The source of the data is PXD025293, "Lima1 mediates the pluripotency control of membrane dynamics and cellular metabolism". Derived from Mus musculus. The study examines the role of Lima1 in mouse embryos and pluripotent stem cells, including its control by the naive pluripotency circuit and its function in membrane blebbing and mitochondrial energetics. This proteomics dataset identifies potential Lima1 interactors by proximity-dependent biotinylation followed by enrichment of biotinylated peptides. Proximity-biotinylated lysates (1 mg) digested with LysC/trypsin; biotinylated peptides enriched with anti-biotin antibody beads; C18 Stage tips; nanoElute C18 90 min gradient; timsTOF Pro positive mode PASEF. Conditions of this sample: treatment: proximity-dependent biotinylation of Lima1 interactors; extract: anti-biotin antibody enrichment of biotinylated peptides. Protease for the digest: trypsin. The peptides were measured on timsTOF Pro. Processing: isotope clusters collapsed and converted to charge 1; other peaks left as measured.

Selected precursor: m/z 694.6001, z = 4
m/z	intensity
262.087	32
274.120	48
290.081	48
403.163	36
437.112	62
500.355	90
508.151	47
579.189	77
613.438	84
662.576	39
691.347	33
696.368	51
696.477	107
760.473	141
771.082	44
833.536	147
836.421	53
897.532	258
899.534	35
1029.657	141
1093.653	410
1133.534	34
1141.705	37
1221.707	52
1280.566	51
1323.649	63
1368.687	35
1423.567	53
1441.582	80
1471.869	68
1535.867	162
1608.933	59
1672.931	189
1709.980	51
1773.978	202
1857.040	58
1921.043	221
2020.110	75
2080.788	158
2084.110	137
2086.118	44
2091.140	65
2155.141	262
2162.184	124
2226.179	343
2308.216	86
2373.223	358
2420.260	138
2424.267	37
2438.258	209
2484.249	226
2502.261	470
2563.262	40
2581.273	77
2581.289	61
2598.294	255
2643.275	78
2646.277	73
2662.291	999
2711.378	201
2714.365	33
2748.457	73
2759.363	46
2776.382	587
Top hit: IC(+57.02)EM(+15.99)AAYFTHSNLQPVHM(+15.99)ILVLR (almost certain)
Precursor mass error: +0.2 ppm
Share of listed intensity explained: 74%
Bonds covered: 17 of 22
Protein: Coatomer subunit alpha (Copa, Q8CIE6)
Measured neutral mass: 2774.371 Da
Order taken from the database: S11-N12, P15-V16, L20-R23
Ions assigned:
y4	500.355
y5	613.438
y6	760.473
y7	897.532
y9	1093.653
y10	1221.707
y13	1535.867
y14	1672.931
y15	1773.978
y16	1921.043
y17	2084.110
y18	2155.141
y19	2226.179
y20	2373.223
y21	2502.261
y22	2662.291
b2	274.120
b3	403.163
b12	1441.582
y6-CH4SO	696.477
y7-CH4SO	833.536
y9-CH4SO	1029.657
y13-CH4SO	1471.869
y14-CH4SO	1608.933
y15-CH4SO	1709.980
y16-CH4SO	1857.040
y17-CH4SO	2020.110
y18-CH4SO	2091.140
y19-CH4SO	2162.184
y21-CH4SO	2438.258
y21-H2O	2484.249
y22-CH4SO	2598.294
b12-H2O	1423.567
int C(+57.02)E-CO	262.087
int C(+57.02)E	290.081
int C(+57.02)EM(+15.99)	437.112
int C(+57.02)EM(+15.99)A	508.151